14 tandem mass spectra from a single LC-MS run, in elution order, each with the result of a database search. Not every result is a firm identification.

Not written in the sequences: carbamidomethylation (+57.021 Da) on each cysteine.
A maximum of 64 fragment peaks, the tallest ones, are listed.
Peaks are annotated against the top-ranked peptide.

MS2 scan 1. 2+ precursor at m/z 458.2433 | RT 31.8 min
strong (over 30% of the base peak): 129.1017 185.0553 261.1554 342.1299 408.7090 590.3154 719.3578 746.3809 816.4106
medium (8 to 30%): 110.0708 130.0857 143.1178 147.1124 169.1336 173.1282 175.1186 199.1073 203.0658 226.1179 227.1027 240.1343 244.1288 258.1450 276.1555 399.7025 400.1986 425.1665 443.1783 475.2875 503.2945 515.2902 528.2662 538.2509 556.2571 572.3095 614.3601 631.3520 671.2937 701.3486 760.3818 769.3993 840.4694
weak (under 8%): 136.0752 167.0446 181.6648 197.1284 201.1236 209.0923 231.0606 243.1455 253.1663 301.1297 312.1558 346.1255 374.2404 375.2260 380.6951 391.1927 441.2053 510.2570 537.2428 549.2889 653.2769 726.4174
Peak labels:
  129.1017 y(1)-H2O
  130.0857 y(1)-NH3
  147.1124 y(1)
  169.1336 a(2)
  197.1284 b(2)
  199.1073 PE-CO internal
  209.0923 PE-H2O internal
  227.1027 PE internal
  243.1455 y(2)-H2O
  244.1288 y(2)-NH3
  261.1554 y(2)
  342.1299 PED internal
  346.1255 EDT internal
  374.2404 y(3)
  399.7025 y(7)-H2O^2
  400.1986 y(7)-NH3^2
  408.7090 y(7)^2
  443.1783 PEDT internal
  475.2875 y(4)
  572.3095 y(5)-H2O
  590.3154 y(5)
  701.3486 y(6)-H2O
  719.3578 y(6)
  816.4106 y(7)
Putative peptide: VPEDTLNK, secure
Mods: none
Elemental formula: C39H66N10O15
Protein's organism: Mycobacterium tuberculosis
Residues whose order the peaks leave open: none

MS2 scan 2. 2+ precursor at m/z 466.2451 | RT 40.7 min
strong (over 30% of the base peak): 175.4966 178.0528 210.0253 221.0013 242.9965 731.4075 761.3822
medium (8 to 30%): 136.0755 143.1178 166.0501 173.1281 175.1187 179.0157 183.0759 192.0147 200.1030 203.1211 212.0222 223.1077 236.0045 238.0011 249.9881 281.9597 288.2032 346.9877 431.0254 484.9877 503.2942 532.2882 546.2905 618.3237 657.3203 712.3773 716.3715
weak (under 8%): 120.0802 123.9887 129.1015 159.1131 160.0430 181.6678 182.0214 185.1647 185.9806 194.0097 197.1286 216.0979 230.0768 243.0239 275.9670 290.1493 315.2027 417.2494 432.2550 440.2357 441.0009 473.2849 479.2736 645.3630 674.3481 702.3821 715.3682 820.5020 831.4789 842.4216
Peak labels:
  143.1178 a(2)
  175.1187 y(1)
  288.2032 y(2)
  417.2494 y(3)
  546.2905 y(4)
  657.3203 y(5)-NH3
  674.3481 y(5)
  761.3822 y(6)
Putative peptide: GLSQEELR, probable
Mods: none
Elemental formula: C38H66N12O15
Protein's organism: Mycobacterium tuberculosis
Residues whose order the peaks leave open: G1-L2

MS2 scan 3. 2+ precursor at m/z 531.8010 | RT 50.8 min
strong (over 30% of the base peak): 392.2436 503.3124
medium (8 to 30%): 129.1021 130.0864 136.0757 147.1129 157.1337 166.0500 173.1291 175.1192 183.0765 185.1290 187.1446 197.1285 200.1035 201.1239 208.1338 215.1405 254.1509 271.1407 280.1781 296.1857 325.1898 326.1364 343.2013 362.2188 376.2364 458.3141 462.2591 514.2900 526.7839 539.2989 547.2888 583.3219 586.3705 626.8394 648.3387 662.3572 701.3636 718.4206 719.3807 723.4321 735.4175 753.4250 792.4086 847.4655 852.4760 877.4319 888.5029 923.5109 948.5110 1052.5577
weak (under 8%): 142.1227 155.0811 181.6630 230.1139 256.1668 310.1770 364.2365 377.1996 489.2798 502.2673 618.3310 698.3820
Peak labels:
  129.1021 y(1)-H2O
  130.0864 y(1)-NH3
  136.0757 immonium Y
  147.1129 y(1)
  310.1770 y(2)
  539.2989 b(5)
  735.4175 b(7)-H2O
  753.4250 b(7)
Putative peptide: GRPLDLTYK, probable
Mods: none
Elemental formula: C48H79N13O14
Protein's organism: Mycobacterium tuberculosis
Residues whose order the peaks leave open: G1-D5, L6-T7

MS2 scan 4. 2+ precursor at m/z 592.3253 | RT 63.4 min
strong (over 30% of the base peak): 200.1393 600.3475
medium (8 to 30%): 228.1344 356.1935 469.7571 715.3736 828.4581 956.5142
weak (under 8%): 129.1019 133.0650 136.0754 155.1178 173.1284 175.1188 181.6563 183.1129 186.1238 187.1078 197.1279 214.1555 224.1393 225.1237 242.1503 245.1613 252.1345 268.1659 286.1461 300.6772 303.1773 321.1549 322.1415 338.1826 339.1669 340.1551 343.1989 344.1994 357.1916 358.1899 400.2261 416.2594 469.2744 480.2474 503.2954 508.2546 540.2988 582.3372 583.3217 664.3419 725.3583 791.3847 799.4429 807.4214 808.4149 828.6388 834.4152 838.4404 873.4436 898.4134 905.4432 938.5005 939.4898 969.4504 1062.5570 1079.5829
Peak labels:
  175.1188 y(1)
  200.1393 a(3)
  228.1344 b(3)
  338.1826 b(5)-H2O
  356.1935 b(5)
  469.7571 y(10)-H2O^2
  583.3217 parent-H2O^2
  828.4581 y(8)
  938.5005 b(11)
  939.4898 y(10)-NH3
  956.5142 y(10)
Putative peptide: LGGGAPTLAEAAR, probable
Mods: none
Elemental formula: C50H86N16O17
Protein's organism: Mycobacterium tuberculosis
Residues whose order the peaks leave open: L1-G3, G4-A5, P6-A11

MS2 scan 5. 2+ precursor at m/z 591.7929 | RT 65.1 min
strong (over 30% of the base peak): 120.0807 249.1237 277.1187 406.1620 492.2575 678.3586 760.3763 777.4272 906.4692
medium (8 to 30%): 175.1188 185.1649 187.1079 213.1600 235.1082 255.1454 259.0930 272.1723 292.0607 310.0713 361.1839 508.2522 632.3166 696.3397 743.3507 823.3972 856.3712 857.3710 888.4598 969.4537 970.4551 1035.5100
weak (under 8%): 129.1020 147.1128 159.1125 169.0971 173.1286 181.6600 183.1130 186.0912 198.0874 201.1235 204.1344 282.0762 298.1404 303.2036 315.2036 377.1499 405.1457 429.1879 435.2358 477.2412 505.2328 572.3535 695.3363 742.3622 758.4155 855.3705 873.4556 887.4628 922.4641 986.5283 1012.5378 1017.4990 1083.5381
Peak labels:
  120.0807 immonium F
  159.1125 VS-CO internal
  169.0971 VS-H2O internal
  175.1188 y(1)
  187.1079 VS internal
  249.1237 a(2)
  255.1454 y(2)-NH3
  259.0930 EE internal
  272.1723 y(2)
  277.1187 b(2)
  406.1620 b(3)
  435.2358 y(3)
  492.2575 y(4)
  505.2328 b(4)
  678.3586 y(6)
  777.4272 y(7)
  888.4598 y(8)-H2O
  906.4692 y(8)
  1017.4990 y(9)-H2O
  1035.5100 y(9)
Putative peptide: FEEVSVGYPR, secure
Mods: none
Elemental formula: C54H79N13O17
Protein's organism: Mycobacterium tuberculosis
Residues whose order the peaks leave open: S5-V6

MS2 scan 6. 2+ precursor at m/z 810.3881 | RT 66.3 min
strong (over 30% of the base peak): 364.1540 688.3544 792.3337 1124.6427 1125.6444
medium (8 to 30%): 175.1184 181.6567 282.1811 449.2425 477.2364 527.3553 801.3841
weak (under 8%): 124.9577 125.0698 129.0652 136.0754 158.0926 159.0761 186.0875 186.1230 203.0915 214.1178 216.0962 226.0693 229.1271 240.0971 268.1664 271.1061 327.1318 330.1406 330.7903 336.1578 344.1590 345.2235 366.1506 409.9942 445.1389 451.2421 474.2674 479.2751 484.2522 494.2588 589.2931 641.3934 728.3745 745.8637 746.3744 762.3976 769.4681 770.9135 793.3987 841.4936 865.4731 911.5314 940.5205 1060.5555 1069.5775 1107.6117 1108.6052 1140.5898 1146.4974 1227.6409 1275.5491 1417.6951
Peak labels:
  158.0926 y(1)-NH3
  175.1184 y(1)
  229.1271 y(2)-NH3
  345.2235 y(3)
  445.1389 b(4)-H2O
  474.2674 y(4)
  479.2751 y(8)^2
  589.2931 y(5)
  688.3544 y(12)^2
  728.3745 y(6)-NH3
  745.8637 y(13)^2
  801.3841 parent-H2O^2
  940.5205 y(8)-NH3
  1140.5898 y(10)-NH3
  1146.4974 b(10)
  1227.6409 y(11)-NH3
  1275.5491 b(11)
Putative peptide: EDMSAELVRDEVAR, secure
Mods: none
Elemental formula: C65H110N20O26S
Protein's organism: Mycobacterium tuberculosis
Residues whose order the peaks leave open: M3-E6, L7-R9, V12-A13

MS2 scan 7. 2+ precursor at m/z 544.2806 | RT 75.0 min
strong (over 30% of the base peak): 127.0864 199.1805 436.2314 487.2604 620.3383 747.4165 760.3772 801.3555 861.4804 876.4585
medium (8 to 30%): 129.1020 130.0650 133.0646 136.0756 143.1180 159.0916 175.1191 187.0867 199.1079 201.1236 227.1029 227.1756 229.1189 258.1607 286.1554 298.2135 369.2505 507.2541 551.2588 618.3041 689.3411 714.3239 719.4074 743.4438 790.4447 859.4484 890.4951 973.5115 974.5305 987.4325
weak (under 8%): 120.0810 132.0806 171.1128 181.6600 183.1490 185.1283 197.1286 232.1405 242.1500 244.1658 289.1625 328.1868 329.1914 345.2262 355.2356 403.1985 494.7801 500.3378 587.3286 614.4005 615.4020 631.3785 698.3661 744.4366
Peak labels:
  159.0916 immonium W
  175.1191 y(1)
  201.1236 a(2)
  229.1189 b(2)
  286.1554 y(2)-NH3
  328.1868 b(3)
  618.3041 y(4)
  689.3411 y(5)
  760.3772 y(6)
  859.4484 y(7)
Putative peptide: DLVAAWEQR, probable
Mods: none
Elemental formula: C48H74N14O15
Protein's organism: Mycobacterium tuberculosis
Residues whose order the peaks leave open: D1-L2, W6-Q8
Apparently also in the isolation window: LLAAVLSSASR (2+, m/z 544.33): b(2) 227.1756, b(3) 298.2135, b(4) 369.2505, y(5) 507.2541, y(6) 620.3383, y(7) 719.4074, y(8) 790.4447, y(9) 861.4804

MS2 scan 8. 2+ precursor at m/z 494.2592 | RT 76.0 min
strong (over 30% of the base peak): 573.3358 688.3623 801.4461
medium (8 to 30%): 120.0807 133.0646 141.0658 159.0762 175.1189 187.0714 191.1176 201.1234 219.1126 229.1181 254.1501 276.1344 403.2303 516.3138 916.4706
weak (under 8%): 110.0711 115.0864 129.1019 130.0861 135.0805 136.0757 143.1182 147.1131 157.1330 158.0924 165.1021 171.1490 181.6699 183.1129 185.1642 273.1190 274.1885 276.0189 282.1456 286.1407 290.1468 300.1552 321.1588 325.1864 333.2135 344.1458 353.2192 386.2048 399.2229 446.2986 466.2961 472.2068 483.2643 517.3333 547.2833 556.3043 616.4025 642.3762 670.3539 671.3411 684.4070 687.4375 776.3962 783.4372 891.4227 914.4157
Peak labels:
  158.0924 y(1)-NH3
  159.0762 a(2)
  175.1189 y(1)
  187.0714 b(2)
  201.1234 DL-CO internal
  229.1181 DL internal
  273.1190 y(2)-NH3
  282.1456 b(3)-H2O
  286.1407 LDG internal
  290.1468 y(2)
  300.1552 b(3)
  344.1458 DLD internal
  386.2048 y(3)-NH3
  399.2229 LDGL internal
  403.2303 y(3)
  472.2068 b(5)
  516.3138 y(4)
  556.3043 y(5)-NH3
  573.3358 y(5)
  670.3539 y(6)-H2O
  671.3411 y(6)-NH3
  688.3623 y(6)
  783.4372 y(7)-H2O
  801.4461 y(7)
  916.4706 y(8)
Putative peptide: ADLDGLLDR, secure
Mods: none
Elemental formula: C41H70N12O16
Protein's organism: Mycobacterium tuberculosis
Residues whose order the peaks leave open: none
Apparently also in the isolation window: EGLAAVISVK (2+, m/z 493.80): y(1) 147.1131, y(3) 333.2135, y(4) 446.2986, y(6) 616.4025, y(7) 687.4375

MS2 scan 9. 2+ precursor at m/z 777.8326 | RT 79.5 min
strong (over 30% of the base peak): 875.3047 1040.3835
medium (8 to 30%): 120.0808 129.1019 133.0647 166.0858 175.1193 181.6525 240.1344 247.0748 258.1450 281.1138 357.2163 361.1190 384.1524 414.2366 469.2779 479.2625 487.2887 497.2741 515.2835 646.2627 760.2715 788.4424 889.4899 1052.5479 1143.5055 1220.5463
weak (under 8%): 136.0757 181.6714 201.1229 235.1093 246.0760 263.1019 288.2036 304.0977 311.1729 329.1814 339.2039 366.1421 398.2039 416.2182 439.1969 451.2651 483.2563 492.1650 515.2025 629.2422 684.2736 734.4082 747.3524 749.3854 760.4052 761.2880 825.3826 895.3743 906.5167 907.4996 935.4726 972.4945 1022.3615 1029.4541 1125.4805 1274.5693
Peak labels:
  120.0808 immonium F
  166.0858 y(1)
  240.1344 b(2)-H2O
  247.0748 DM internal
  258.1450 b(2)
  263.1019 y(2)-H2O
  281.1138 y(2)
  304.0977 GDM internal
  311.1729 b(3)-H2O
  329.1814 b(3)
  361.1190 GGDM internal
  384.1524 PGGGD internal
  398.2039 b(4)-H2O
  416.2182 b(4)
  487.2887 a(5)
  497.2741 b(5)-H2O
  515.2835 b(5)
  1022.3615 y(11)-H2O
  1029.4541 b(11)
  1040.3835 y(11)
  1125.4805 b(13)-H2O
  1143.5055 b(13)
  1274.5693 b(14)
Putative peptide: EKASVPGGGDMGGMDF, secure
Mods: none
Elemental formula: C64H99N17O24S2
Protein's organism: Mycobacterium tuberculosis
Residues whose order the peaks leave open: E1-K2, P6-M11

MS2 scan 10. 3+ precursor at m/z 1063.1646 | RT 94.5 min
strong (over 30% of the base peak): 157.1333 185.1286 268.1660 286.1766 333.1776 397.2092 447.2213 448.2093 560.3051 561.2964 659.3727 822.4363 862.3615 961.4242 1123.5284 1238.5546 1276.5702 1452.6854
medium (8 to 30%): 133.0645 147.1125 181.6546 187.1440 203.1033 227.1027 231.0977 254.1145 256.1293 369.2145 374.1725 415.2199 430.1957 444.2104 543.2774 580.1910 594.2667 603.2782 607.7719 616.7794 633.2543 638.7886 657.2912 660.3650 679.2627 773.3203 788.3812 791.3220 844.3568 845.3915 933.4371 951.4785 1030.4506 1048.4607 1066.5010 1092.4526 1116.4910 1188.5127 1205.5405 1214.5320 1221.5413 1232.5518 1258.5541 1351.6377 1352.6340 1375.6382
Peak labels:
  147.1125 y(1)
  157.1333 a(2)
  185.1286 b(2)
  203.1033 TT internal
  227.1027 EP internal
  231.0977 TE internal
  268.1660 b(3)-H2O
  286.1766 b(3)
  333.1776 y(3)
  374.1725 PEF internal
  397.2092 b(4)-H2O
  415.2199 b(4)
  430.1957 y(4)-NH3
  447.2213 y(4)
  543.2774 y(5)-NH3
  560.3051 y(5)
  633.2543 PEFGSD internal
  659.3727 y(6)
  788.3812 b(7)
  822.4363 y(7)
  951.4785 y(8)
  1066.5010 y(9)
  1116.4910 b(11)-H2O
  1123.5284 y(10)
  1205.5405 b(12)
  1238.5546 y(11)
  1258.5541 b(13)-H2O
  1276.5702 b(13)
  1351.6377 y(12)
  1352.6340 y(12)+i
  1375.6382 b(14)
  1452.6854 y(13)
Putative peptide: AITEPEFGSDSAAVSTTATLDGDEYVINGEK, secure
Mods: none
Elemental formula: C136H211N33O55
Protein's organism: Mycobacterium tuberculosis
Residues whose order the peaks leave open: A1-I2, P5-F7, G8-A12, S15-A18, G29-E30

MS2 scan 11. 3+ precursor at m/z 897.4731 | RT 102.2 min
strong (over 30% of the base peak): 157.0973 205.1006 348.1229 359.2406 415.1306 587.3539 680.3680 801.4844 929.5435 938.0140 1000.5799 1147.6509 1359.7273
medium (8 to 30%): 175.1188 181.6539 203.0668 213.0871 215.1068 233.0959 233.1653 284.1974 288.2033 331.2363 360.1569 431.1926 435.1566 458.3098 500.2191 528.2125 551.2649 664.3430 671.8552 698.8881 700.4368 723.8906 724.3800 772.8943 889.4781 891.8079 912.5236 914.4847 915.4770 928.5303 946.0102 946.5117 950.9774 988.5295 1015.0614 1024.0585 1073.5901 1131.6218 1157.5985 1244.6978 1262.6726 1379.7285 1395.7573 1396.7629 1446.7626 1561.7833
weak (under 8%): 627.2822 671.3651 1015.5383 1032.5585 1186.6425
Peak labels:
  331.2363 y(3)
  415.1306 b(4)-NH3
  528.2125 b(5)-NH3
  627.2822 b(6)-NH3
  889.4781 y(18)^2
  891.8079 parent-NH3^3
  938.0140 y(19)^2
  988.5295 y(20)^2
  1015.0614 y(21)-H2O^2
  1015.5383 y(21)-NH3^2
  1024.0585 y(21)^2
  1073.5901 y(22)^2
Putative peptide: QGMDLVATPPVAMAGHSQGVLAVEALK, uncertain
Apparently also in the isolation window: TMDSPDFAQTIEVAIR (2+, m/z 897.44): y(1) 175.1188, b(2) 233.0959, y(2) 288.2033, b(3) 348.1229, y(3) 359.2406, b(4) 435.1566, y(4) 458.3098, y(5) 587.3539, y(6) 700.4368, y(7) 801.4844, y(8) 929.5435, y(9) 1000.5799, y(10) 1147.6509, y(11) 1262.6726, y(12) 1359.7273, y(13) 1446.7626, y(14) 1561.7833

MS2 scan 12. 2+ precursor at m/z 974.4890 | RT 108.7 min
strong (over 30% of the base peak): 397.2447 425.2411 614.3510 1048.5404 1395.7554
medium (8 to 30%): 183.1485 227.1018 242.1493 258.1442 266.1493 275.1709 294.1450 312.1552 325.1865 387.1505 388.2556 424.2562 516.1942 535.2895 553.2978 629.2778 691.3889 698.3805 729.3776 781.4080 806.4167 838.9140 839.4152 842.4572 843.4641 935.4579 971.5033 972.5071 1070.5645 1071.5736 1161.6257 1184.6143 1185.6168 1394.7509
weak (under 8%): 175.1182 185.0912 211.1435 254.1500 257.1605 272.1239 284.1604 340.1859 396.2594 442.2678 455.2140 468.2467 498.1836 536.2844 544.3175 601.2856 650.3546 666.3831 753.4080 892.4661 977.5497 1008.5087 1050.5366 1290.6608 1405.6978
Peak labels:
  175.1182 y(1)
  254.1500 b(3)-H2O
  544.3175 y(5)
  691.3889 y(6)
  806.4167 y(7)
  838.9140 y(15)^2
  839.4152 y(15)^2+i
  935.4579 y(8)
  1048.5404 y(9)
  1161.6257 y(10)
  1290.6608 y(11)
  1405.6978 y(12)
Putative peptide: ASLPSSDEIIEDFNAIAR, secure
Mods: none
Elemental formula: C84H134N22O31
Protein's organism: Mycobacterium tuberculosis
Residues whose order the peaks leave open: A1-L3, P4-S6, N14-A17

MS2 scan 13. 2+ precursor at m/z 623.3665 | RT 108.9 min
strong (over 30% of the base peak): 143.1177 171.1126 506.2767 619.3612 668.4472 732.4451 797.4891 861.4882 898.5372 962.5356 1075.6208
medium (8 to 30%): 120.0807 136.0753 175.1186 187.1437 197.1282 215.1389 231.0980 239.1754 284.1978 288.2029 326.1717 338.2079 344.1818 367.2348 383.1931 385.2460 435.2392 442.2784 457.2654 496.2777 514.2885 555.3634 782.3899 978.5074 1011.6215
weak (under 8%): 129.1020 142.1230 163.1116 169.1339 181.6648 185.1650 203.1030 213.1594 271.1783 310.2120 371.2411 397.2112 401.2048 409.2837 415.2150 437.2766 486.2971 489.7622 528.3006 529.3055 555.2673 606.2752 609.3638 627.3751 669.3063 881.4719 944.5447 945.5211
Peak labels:
  143.1177 a(2)
  171.1126 b(2)
  175.1186 y(1)
  185.1650 VI-CO internal
  187.1437 IT-CO internal
  197.1282 IT-H2O internal
  203.1030 TE-CO internal
  213.1594 VI internal
  215.1389 IT internal
  231.0980 TE internal
  271.1783 y(2)-NH3
  284.1978 b(3)
  288.2029 y(2)
  326.1717 ITE-H2O internal
  344.1818 ITE internal
  367.2348 b(4)-H2O
  371.2411 y(3)-CH4SO
  385.2460 b(4)
  435.2392 y(3)
  442.2784 y(4)-CH4SO
  457.2654 ITEL internal
  486.2971 a(5)
  496.2777 b(5)-H2O
  506.2767 y(4)
  514.2885 b(5)
  529.3055 y(9)-H2O^2
  555.3634 y(5)-CH4SO
  609.3638 b(6)-H2O
  619.3612 y(5)
  627.3751 b(6)
  668.4472 y(6)-CH4SO
  732.4451 y(6)
  797.4891 y(7)-CH4SO
  861.4882 y(7)
  898.5372 y(8)-CH4SO
  962.5356 y(8)
  1011.6215 y(9)-CH4SO
  1075.6208 y(9)
Putative peptide: AVITELIAM[Oxidation]LR, secure
Mods: oxidation on M9
Elemental formula: C55H100N14O16S
Protein's organism: Mycobacterium tuberculosis
Residues whose order the peaks leave open: A1-V2

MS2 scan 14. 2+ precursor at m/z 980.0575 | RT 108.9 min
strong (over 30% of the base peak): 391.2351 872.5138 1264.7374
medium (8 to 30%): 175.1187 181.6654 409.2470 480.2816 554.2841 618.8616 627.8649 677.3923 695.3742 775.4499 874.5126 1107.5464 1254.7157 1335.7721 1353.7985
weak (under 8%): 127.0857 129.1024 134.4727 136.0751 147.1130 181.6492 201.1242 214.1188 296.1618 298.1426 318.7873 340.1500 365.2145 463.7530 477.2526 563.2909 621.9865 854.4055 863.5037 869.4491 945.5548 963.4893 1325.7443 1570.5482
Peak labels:
  129.1024 y(1)-H2O
  147.1130 y(1)
  201.1242 LS internal
  296.1618 TPP internal
  391.2351 y(3)
  409.2470 PPTL internal
  480.2816 PPTLA internal
  695.3742 b(7)
  775.4499 y(15)^2
  863.5037 y(17)-H2O^2
  872.5138 y(17)^2
  1264.7374 y(12)
  1335.7721 y(13)
Putative peptide: NTPPTLAPIGGILSHVPFK, probable
Mods: none
Elemental formula: C92H147N23O24
Protein's organism: Mycobacterium tuberculosis
Residues whose order the peaks leave open: N1-T2, T5-L6, P8-V16, P17-F18

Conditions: Sampled organism(s): Mycobacterium tuberculosis H37Rv. The digest was prepared with trypsin. What were the spectra measured on? Orbitrap Eclipse.